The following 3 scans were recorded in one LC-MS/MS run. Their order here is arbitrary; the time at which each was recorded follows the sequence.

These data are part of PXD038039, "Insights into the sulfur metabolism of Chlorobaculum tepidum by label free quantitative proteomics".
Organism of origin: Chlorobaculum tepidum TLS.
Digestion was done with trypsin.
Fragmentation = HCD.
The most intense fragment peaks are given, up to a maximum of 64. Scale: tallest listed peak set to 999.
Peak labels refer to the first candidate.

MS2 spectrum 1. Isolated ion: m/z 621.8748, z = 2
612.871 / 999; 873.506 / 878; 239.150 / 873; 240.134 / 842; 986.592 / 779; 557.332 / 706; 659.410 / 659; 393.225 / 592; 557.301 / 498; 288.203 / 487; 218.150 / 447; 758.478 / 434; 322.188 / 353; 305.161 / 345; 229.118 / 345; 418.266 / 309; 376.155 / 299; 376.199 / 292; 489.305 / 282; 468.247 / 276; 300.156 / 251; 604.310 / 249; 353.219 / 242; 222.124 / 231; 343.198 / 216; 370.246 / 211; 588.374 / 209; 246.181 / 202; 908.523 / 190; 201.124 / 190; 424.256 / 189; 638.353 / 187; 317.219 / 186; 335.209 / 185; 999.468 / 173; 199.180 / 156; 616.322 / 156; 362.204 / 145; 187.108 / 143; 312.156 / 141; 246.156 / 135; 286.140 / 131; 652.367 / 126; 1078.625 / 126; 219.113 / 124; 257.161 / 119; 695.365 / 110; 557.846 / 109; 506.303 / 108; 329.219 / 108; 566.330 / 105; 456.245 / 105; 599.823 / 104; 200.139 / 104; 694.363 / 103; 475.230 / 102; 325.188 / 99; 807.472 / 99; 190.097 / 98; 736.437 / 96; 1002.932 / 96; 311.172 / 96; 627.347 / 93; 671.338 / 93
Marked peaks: 200.139 = y2-H2O, 201.124 = y2-NH3, 218.150 = y2, 229.118 = internal-ID, 239.150 = b2-H2O, 240.134 = b2-NH3, 257.161 = b2, 286.140 = internal-DVA, 317.219 = y3, 343.198 = internal-AVAT, 353.219 = b3-NH3, 370.246 = b3, 418.266 = y4, 468.247 = b4-NH3, 489.305 = y5, 557.846 = y11++, 566.330 = b5-H2O, 588.374 = y6, 612.871 = prec-H2O++, 638.353 = b6-NH3, 659.410 = y7, 736.437 = b7-H2O, 758.478 = y8, 807.472 = b8-H2O, 873.506 = y9, 908.523 = b9-H2O, 986.592 = y10, 1078.625 = b11-H2O
Call: QKIDVAVATVAK (99%)
RT (min): 80.6

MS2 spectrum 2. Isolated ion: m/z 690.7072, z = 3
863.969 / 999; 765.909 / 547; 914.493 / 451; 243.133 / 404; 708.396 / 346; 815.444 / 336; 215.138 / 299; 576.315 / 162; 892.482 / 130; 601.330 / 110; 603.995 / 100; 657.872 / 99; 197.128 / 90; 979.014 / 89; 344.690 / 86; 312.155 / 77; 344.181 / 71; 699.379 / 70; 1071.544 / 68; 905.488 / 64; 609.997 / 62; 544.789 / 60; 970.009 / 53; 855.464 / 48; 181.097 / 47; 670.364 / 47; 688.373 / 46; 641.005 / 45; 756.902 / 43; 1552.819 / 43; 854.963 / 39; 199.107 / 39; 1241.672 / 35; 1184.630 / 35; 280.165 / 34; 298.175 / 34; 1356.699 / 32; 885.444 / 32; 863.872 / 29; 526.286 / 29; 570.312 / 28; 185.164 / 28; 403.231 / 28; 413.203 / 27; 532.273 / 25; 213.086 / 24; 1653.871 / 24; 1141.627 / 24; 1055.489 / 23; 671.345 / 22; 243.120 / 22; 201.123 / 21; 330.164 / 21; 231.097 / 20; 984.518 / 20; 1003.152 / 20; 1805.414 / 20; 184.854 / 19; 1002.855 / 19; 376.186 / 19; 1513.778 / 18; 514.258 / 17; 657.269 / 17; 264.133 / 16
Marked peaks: 181.097 = internal-TP-H2O, 197.128 = internal-PV, 199.107 = internal-TP, 201.123 = internal-LS, 213.086 = internal-ET-H2O, 215.138 = a2, 231.097 = internal-ET, 243.133 = b2, 280.165 = internal-TPV-H2O, 298.175 = internal-TPV, 312.155 = internal-PVD, 330.164 = internal-DTL, 344.181 = b3, 344.690 = y5++, 403.231 = y3, 413.203 = internal-TPVD, 514.258 = y4-H2O, 526.286 = internal-PVDTL, 532.273 = y4, 544.789 = y9++, 576.315 = y15+++, 601.330 = y10++, 609.997 = y16+++, 657.872 = y11++, 670.364 = y5-H2O, 671.345 = y5-NH3, 688.373 = y5, 708.396 = y12++, 756.902 = y13-H2O++, 765.909 = y13++, 815.444 = y14++, 854.963 = y15-H2O++, 855.464 = y15-NH3++, 863.969 = y15++, 885.444 = y7-NH3, 905.488 = y16-H2O++, 914.493 = y16++, 970.009 = y17-H2O++, 979.014 = y17++, 984.518 = y8-NH3, 1071.544 = y9-NH3, 1184.630 = y10-NH3, 1513.778 = y13-NH3
Call: LETPVDTLLSVVDREIDR (99%)
RT (min): 183.5

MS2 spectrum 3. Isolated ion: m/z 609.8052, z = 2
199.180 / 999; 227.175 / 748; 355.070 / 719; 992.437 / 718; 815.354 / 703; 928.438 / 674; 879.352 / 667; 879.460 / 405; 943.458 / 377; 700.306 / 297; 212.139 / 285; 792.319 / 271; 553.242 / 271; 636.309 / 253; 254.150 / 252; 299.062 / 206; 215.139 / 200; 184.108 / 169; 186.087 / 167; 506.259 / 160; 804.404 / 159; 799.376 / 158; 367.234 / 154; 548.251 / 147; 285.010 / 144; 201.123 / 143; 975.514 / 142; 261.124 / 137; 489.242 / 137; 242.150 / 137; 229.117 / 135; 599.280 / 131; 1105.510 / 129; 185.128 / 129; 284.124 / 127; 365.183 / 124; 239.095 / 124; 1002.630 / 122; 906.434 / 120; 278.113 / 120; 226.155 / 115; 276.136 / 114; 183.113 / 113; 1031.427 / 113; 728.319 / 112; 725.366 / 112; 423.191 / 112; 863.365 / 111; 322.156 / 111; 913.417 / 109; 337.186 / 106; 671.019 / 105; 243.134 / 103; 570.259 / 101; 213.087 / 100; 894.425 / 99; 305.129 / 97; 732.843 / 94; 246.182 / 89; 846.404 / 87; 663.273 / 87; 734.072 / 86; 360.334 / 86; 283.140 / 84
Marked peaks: 199.180 = a2, 227.175 = b2, 548.251 = y4, 599.280 = y5-CH4SO, 663.273 = y5, 728.319 = y6-CH4SO, 792.319 = y6, 815.354 = y7-CH4SO, 879.352 = y7, 928.438 = y8-CH4SO, 992.437 = y8, 1105.510 = y9
Call: ILLSEDEM[Oxidation]PR (99%)
RT (min): 83.2